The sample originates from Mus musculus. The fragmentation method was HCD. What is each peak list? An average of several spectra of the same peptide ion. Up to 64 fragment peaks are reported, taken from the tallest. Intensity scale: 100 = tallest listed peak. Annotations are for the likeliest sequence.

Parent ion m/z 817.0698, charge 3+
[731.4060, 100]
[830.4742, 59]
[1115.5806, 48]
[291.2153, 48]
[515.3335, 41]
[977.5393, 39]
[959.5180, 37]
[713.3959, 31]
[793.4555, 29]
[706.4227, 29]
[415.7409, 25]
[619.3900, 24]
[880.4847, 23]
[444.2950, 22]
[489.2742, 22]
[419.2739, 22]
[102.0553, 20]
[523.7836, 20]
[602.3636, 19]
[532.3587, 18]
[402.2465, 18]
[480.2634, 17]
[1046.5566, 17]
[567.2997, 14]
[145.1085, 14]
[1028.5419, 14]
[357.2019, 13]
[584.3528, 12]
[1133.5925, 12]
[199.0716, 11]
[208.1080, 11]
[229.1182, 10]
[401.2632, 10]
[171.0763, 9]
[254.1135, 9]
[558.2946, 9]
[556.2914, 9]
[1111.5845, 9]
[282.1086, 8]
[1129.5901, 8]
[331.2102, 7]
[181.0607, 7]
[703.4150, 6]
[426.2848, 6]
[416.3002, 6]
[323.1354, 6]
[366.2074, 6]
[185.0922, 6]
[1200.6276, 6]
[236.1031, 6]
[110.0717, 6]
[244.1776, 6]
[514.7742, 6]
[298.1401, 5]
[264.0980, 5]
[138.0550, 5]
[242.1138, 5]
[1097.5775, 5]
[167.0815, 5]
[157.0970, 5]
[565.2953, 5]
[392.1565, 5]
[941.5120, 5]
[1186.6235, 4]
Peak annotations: 291.22: y1 +K(itraq4), 419.27: y2 +Q, 532.36: y3 +L, 619.39: y4 +S, 706.42: y5 +S, 793.46: y6 +S, 880.48: y7 +S, 977.54: y8 +P, 489.27: y8^2, 244.18: b1 +(itraq4)-V, 331.21: b2 +S, 444.30: b3 +I, 515.33: b4 +A, 602.36: b5 +S, 731.41: b6 +E, 830.47: b7 +V, 959.52: b8 +E, 1046.56: b9 +S, 401.26: y2-18, 402.25: y2-17, 480.26: y8-18^2, 523.78: y9-98^2, 1133.59: y10-98, 567.30: y10-98^2, 426.28: b3-18, 584.35: b5-18, 713.40: b6-18, 941.51: b8-18, 1028.54: b9-18, 1129.59: b10-18, 1200.63: b11-18, 416.30: a3, 703.42: a6, 157.10: internal PS-28, 167.08: internal PS-18, 185.09: internal PS, 229.12: internal EV, 102.06: Imm-E, 145.11: intact tag
Assignment: (itraq4)-VSIASEVESTASS(ph)PSSSSLQK(itraq4), probability 80%; else (itraq4)-VSIASEVESTAS(ph)SPSSSSLQK(itraq4), probability 10%
Positional isomers that this scan does not fully resolve.
From protein: Copper-transporting ATPase 1 (Atp7a, Q64430) | Taxon: Mus musculus